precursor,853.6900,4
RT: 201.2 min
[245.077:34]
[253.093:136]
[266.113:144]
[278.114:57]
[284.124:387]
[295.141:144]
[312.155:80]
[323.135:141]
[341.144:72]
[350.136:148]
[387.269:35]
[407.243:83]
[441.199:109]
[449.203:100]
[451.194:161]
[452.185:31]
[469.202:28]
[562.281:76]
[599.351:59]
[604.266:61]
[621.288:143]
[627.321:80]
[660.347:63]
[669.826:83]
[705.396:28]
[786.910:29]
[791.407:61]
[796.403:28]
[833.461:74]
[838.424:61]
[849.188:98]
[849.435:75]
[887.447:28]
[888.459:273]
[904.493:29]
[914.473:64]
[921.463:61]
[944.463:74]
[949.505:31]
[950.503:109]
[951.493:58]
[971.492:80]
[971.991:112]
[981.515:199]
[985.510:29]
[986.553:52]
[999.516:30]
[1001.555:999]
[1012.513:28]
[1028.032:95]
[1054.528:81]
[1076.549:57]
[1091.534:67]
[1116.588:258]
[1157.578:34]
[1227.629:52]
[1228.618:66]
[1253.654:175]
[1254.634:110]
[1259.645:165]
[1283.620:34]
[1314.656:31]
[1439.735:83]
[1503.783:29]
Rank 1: QGPGEPPPRPDLDPELYLSVHDPAGALQAAFR isolated at M+1 (confidence 0.90)
Mods: none | Calculated monoisotopic mass: 3409.7055 Da | Intensity explained: 55% | Precursor neutral mass: 3410.731 Da (M+1 peak) | Order not shown by the fragments: Q1-E5, P6-D13, P14-L18, S19-V20, G25-A26, L27-R32
Fragment matches: 705.40 = y6 | 833.46 = y8 | 904.49 = y9 | 1001.56 = y10 | 1116.59 = y11 | 1253.65 = y12 | 627.32 = y12 2+ | 1439.74 = y14 | 1028.03 = y19 2+ | 981.52 = y27 3+ | 469.20 = b5 | 849.44 = y16-H2O 2+ | 1076.55 = y20-H2O 2+ | 266.11 = b3-NH3 | 323.14 = b4-NH3 | 451.19 = b5-H2O | 452.19 = b5-NH3 | 669.83 = b13-H2O 2+ | 849.19 = p-NH3 4+ | 253.09 = HD internal | 284.12 = PGE internal | 341.14 = GPGE internal | 441.20 = PDLD internal | 660.35 = PPPRPD internal

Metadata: Organism: Homo sapiens. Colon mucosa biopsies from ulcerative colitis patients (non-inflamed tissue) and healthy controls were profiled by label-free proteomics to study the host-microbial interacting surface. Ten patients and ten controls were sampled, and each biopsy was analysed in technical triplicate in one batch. Sample conditions: material: colon mucosa biopsy (sigmoid); clinical group: ulcerative colitis (non-inflamed tissue); method: nanoLC C18, Q Exactive Plus, positive DDA, label-free. The enzyme used for digestion was trypsin. Fragmentation was carried out by HCD.